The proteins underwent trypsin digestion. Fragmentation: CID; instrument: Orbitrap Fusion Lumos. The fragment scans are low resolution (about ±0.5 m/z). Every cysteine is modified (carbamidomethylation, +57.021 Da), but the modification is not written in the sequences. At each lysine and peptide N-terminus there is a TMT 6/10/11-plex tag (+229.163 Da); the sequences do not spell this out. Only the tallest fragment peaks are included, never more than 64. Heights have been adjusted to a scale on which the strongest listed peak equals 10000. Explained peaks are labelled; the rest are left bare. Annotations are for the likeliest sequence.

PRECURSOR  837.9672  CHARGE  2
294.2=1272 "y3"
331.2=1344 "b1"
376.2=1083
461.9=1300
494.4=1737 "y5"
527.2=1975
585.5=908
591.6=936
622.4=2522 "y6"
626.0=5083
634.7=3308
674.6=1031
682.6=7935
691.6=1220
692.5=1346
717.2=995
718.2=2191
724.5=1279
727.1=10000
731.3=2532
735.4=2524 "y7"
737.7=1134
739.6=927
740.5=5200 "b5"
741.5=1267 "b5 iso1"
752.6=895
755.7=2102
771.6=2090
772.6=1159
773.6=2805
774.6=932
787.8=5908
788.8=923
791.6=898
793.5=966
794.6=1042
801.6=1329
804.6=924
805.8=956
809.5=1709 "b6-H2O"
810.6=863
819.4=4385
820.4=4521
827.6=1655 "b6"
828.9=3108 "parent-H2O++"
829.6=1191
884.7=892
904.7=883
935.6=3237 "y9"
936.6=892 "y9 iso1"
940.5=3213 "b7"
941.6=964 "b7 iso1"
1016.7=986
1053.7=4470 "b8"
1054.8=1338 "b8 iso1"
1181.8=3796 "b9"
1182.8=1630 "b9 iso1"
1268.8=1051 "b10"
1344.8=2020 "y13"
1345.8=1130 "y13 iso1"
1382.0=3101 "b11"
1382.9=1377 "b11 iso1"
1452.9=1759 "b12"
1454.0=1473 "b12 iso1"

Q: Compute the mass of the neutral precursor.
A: The expression (m/z − 1.00728) × 2 evaluates to 1673.920 Da.

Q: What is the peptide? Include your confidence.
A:
#1 TPQALSLLQSLAGM(+15.99): 0.99

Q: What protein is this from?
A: Aminopeptidase N (Synpcc7942_1136, Q31P53), residues 797 to 810 (not unique: other genes encoding it, 1).

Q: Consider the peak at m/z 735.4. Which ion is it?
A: m/z 735.4 is due to y7, that is, the last 7 residues (LQSLAGM), charge 1+.